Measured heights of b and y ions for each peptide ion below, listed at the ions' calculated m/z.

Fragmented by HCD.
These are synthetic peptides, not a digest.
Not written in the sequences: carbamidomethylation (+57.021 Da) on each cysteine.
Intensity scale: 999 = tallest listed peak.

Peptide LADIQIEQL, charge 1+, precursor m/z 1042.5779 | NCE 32
    132.102,10 y1
    185.128,90 b2
    260.160,120 y2
    300.155,999 b3
    389.203,50 y3
    413.239,430 b4
    502.287,30 y4
    541.298,789 b5
    630.346,30 y5
    654.382,240 b6
    783.425,100 b7
    911.483,40 b8

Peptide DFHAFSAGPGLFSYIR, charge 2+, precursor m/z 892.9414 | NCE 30
    175.119,90 y1
    288.203,30 y2
    400.162,999 b3
    451.266,30 y3
    471.199,659 b4
    538.298,60 y4
    618.267,200 b5
    685.367,60 y5
    705.299,90 b6
    761.894,240 y14^2+
    776.336,50 b7
    798.451,10 y6
    833.358,60 b8
    835.428,50 y15^2+
    855.472,10 y7
    952.525,160 y8
    1009.547,310 y9
    1080.584,180 y10
    1100.516,10 b11
    1167.616,360 y11
    1314.684,390 y12
    1385.721,280 y13

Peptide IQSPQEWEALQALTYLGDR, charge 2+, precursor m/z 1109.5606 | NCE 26
    175.119,100 y1
    242.150,160 b2
    290.146,20 y2
    329.182,120 b3
    347.167,260 y3
    460.251,190 y4
    554.293,30 b5
    623.315,230 y5
    683.336,120 b6
    724.362,380 y6
    837.446,220 y7
    869.415,70 b7
    908.484,420 y8
    945.473,999 y16^2+
    988.989,599 y17^2+
    998.458,120 b8
    1036.542,360 y9
    1069.495,230 b9
    1149.626,260 y10
    1182.579,130 b10
    1220.663,270 y11
    1310.638,100 b11
    1349.706,250 y12
    1535.785,180 y13
    1664.828,40 y14

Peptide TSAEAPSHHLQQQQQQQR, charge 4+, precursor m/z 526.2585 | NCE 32
    175.119,230 y1
    189.087,539 b2
    260.124,60 b3
    280.151,30 y4^2+
    303.178,310 y2
    344.180,30 y5^2+
    387.188,20 b11^3+
    389.167,90 b4
    408.210,20 y6^2+
    429.874,60 b12^3+
    431.236,669 y3
    459.707,20 b9^2+
    460.204,100 b5
    472.239,30 y7^2+
    472.560,50 b13^3+
    515.246,40 b14^3+
    516.249,50 b10^2+
    536.268,50 y8^2+
    548.277,100 y13^3+
    559.295,999 y4
    571.956,60 y14^3+
    580.278,210 b11^2+
    614.970,10 y15^3+
    638.649,50 y16^3+
    644.307,230 b12^2+
    661.340,60 y10^2+
    667.660,20 y17^3+
    687.353,549 y5
    708.337,130 b13^2+
    729.869,50 y11^2+
    772.366,80 b14^2+
    773.385,70 y12^2+
    781.348,70 b8
    815.412,160 y6
    821.911,290 y13^2+
    836.395,10 b15^2+
    857.430,130 y14^2+
    900.425,50 b16^2+
    918.406,20 b9
    921.951,20 y15^2+
    943.470,60 y7
    957.470,40 y16^2+
    1031.490,40 b10
    1071.529,40 y8
    1159.549,30 b11
    1184.613,20 y9
    1287.608,10 b12
    1321.672,20 y10

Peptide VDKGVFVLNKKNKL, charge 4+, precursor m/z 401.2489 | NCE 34
    132.102,161 y1
    168.116,43 y4^3+
    215.103,86 b2
    251.671,21 y4^2+
    260.197,279 y2
    315.719,86 y5^2+
    343.198,97 b3
    372.740,548 y6^2+
    374.240,322 y3
    400.219,516 b4
    429.282,999 y7^2+
    463.298,75 y12^3+
    478.816,612 y8^2+
    499.287,269 b5
    501.640,140 y13^3+
    502.335,505 y4
    552.350,494 y9^2+
    601.885,43 y10^2+
    646.356,398 b6
    744.473,752 y6
    857.557,526 y7
    956.625,129 y8
    1103.693,54 y9

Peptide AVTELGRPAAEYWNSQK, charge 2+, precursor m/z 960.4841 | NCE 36
    147.113,460 y1
    171.113,509 b2
    272.160,200 b3
    275.171,200 y2
    362.203,639 y3
    401.203,200 b4
    476.246,320 y4
    514.287,70 b5
    662.326,160 y5
    727.410,470 b7
    760.386,40 y13^2+
    825.389,130 y6
    875.431,40 y15^2+
    895.500,80 b9
    954.432,50 y7
    966.537,110 b10
    1025.469,50 y8
    1095.579,999 b11
    1193.559,100 y10
    1258.643,559 b12
    1406.681,90 y12
    1444.722,180 b13
    1519.765,70 y13
    1558.765,190 b14
    1645.797,70 b15